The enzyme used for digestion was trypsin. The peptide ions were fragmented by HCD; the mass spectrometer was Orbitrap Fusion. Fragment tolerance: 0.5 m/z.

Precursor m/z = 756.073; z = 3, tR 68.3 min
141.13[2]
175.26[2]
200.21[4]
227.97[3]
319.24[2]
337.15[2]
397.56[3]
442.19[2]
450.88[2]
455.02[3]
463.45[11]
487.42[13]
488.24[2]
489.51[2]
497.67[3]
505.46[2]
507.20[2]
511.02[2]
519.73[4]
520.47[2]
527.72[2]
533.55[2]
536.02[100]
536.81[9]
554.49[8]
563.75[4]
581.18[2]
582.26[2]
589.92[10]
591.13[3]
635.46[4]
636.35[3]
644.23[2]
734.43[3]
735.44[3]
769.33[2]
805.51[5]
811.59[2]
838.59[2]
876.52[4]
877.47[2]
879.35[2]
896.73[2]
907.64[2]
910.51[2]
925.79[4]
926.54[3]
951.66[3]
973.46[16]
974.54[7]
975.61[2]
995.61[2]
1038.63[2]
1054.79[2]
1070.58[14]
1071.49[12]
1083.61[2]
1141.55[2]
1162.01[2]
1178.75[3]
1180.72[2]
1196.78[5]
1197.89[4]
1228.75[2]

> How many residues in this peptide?
Residue count: 21.

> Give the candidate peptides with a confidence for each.
* KAHFTLLNISAPPAAVAEMER - 99%

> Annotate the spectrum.
ion	m/z
y1	175.26
b2	200.21
b3-H2O	319.24
b3	337.15
b8++	463.45
y9++	487.42
y10++	536.02
b10-H2O++	554.49
b11-H2O++	589.92
y5	635.46
y6	734.43
y7	805.51
b7	811.59
y8	876.52
y8 iso1	877.47
y10	1070.58
y10 iso1	1071.49
b11-H2O	1178.75
b11	1196.78
b11 iso1	1197.89
y12	1228.75

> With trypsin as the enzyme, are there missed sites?
Missed cleavages: 1; C-terminal to K1.